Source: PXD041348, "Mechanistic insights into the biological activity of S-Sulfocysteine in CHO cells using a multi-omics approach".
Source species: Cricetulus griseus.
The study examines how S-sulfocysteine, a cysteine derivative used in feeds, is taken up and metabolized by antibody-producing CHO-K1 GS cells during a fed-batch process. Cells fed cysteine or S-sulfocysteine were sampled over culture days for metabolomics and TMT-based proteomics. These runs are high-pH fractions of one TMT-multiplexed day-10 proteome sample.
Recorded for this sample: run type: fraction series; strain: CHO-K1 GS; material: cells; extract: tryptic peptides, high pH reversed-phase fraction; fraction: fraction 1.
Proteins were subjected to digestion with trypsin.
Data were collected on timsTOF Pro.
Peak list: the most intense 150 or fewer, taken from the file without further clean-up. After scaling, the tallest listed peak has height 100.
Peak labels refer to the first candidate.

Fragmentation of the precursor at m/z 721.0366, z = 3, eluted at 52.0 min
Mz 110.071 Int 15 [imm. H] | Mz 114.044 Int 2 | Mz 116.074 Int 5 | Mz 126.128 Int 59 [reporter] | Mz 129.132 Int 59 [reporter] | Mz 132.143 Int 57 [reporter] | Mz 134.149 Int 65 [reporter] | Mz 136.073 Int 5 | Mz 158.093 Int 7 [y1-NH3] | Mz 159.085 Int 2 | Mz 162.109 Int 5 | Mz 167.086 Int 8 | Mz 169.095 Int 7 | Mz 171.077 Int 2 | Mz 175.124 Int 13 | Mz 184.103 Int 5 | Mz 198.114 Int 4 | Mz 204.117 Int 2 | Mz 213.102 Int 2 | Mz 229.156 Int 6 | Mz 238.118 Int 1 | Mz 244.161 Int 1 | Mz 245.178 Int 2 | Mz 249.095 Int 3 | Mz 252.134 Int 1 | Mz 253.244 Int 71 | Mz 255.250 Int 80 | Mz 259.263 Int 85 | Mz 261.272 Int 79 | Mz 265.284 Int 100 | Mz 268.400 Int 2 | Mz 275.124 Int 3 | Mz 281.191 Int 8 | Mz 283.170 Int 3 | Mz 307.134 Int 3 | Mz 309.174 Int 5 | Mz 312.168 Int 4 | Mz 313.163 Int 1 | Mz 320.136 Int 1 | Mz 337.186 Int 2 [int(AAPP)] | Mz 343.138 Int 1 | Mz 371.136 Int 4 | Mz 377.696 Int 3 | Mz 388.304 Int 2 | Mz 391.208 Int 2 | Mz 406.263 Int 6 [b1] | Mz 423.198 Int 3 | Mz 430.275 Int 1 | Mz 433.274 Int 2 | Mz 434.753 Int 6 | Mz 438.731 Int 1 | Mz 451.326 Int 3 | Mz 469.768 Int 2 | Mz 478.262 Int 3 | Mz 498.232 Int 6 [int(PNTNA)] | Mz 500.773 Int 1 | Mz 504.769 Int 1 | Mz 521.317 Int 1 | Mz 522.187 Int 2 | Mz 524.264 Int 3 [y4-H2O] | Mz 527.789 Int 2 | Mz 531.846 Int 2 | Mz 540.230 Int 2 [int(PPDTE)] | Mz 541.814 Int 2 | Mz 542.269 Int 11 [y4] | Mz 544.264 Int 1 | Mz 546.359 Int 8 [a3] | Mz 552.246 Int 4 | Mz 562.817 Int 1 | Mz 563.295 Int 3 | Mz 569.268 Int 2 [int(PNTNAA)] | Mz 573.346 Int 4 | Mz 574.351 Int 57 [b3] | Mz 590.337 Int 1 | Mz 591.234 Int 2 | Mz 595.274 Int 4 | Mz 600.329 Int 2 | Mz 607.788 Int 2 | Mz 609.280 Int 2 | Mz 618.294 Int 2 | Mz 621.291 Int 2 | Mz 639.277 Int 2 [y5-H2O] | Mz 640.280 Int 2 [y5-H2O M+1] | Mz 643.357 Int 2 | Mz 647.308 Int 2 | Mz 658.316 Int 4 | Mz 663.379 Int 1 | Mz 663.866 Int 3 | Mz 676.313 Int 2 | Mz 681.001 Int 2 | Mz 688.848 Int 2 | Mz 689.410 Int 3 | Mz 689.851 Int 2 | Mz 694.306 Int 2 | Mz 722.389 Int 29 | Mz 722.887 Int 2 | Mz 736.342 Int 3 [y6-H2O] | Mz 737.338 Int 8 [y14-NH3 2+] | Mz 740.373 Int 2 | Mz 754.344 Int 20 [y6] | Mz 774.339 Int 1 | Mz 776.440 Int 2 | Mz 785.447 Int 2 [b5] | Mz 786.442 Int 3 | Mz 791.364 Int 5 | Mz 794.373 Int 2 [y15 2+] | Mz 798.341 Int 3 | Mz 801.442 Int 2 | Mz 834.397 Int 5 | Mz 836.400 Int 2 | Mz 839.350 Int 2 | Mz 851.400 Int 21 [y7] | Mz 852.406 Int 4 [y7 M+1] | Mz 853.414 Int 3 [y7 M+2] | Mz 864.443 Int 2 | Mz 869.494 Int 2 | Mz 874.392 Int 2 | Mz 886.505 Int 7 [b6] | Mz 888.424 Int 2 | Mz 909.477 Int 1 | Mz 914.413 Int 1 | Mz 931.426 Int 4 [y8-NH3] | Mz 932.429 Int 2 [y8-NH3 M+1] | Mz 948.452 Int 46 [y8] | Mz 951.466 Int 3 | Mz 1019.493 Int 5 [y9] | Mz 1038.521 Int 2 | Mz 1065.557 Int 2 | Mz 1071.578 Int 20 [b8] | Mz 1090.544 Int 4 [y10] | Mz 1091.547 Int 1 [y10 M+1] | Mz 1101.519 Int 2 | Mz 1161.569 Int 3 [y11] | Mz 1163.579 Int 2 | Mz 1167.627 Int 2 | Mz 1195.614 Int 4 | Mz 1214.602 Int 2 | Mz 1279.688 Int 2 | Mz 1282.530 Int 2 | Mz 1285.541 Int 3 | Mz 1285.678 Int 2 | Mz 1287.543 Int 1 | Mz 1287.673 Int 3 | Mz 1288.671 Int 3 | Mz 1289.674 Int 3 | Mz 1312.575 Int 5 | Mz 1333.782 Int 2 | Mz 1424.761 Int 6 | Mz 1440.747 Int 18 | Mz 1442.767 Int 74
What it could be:
  (tmtpro)-TPAPNTNAAAPPPDTEHR, 99%
Molecular formula: C86[13C]7H146N26[15N]2O31; Error: -0.2 ppm; Matched intensity: 38%; Backbone bonds with an ion: 11 of 17; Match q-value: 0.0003; Neutral mass: 2160.088 Da; Residues whose order the peaks leave open: P2-A3, P4-N5, P13-D14, T15-R18